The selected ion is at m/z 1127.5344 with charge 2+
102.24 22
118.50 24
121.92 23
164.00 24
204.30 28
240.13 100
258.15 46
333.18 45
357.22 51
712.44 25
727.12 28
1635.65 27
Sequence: GTVVIGEGEMDEAPM(+15.99)LYIGEK
Certainty: 0.35
Not ruled out: GTVVIGEGEM(+15.99)DEAPMLYIGEK [0.25]
Measured neutral mass: 2253.054 Da
Annotated peaks (first sequence):
ion	m/z
b3-H2O	240.13
b3	258.15
y3	333.18
b4	357.22

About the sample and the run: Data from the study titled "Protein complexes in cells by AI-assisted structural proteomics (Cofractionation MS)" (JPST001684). The sample is from Bacillus subtilis subsp. subtilis str. 168. Conditions of this sample: strain: 168. Digestion: trypsin. Instrument | Q Exactive.